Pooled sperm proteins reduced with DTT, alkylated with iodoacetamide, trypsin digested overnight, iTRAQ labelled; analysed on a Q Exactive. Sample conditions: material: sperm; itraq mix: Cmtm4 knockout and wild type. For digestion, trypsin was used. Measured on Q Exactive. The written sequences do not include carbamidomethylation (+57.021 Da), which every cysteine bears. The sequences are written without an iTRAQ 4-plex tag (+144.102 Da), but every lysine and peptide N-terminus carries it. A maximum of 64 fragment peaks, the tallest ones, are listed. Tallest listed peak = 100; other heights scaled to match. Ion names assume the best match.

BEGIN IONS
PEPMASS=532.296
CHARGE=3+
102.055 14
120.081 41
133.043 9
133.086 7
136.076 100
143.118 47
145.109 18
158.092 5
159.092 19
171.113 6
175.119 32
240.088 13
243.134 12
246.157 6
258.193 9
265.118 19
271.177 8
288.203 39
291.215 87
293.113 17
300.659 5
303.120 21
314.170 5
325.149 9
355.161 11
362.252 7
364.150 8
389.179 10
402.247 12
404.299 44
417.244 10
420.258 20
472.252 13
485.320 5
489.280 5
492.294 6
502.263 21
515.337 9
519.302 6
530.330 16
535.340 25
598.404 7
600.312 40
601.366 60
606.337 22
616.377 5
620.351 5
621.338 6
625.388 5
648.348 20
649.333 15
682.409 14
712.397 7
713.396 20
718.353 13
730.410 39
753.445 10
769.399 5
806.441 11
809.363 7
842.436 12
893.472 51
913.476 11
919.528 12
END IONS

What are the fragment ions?
y1 +K 291.215 | y2 +L 404.299 | y3 +M 535.340 | y4 +F 682.409 | y5 +A 753.445 | b1 +T 246.157 | b3 +PE 472.252 | b4 +Q 600.312 | b5 +L 713.396 | b6 +E 842.436 | b7 +A 913.476 | y7-H2O 2+ 489.280 | internal-LEA 314.170 | internal-PEQ 355.161 | imm(E) 102.055 | imm(F) 120.081 | tag ion 145.109

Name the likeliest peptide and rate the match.
TPEQLEAFMLK, 0.99

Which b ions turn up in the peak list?
b1, b3, b4, b5, b6 and b7.